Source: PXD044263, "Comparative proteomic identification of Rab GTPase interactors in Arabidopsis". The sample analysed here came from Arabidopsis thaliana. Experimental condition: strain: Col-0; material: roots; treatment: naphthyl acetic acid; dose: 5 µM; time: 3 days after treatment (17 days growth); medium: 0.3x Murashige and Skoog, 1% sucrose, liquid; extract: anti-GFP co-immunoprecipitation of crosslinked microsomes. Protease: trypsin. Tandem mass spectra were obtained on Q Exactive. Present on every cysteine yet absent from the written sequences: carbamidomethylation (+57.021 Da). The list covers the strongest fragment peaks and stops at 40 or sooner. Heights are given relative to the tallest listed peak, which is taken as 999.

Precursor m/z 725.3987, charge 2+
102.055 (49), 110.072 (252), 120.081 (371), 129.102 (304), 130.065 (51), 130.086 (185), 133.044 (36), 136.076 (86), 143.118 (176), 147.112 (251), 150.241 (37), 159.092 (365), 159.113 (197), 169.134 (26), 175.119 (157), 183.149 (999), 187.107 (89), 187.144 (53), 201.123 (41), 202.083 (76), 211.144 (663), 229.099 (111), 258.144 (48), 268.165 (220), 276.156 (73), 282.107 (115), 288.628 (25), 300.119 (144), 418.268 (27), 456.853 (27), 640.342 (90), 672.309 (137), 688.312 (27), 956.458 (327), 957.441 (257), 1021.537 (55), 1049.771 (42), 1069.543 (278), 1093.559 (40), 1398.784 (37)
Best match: GLPIIGNLHQMEK, 99%
Modified residues: none
Elemental formula: C64H108N18O18S
Calculated mass: 1448.7810 Da
Mass error: +1.3 ppm
Explained intensity: 37%
Ion assignments: imm E at 102.055; imm H at 110.072; y1-H2O at 129.102; y1-NH3 at 130.086; a2 at 143.118; y1 at 147.112; y2-H2O at 258.144; b3 at 268.165; y2 at 276.156; y11²⁺ at 640.342; y5 at 672.309; y8 at 956.458; y9 at 1069.543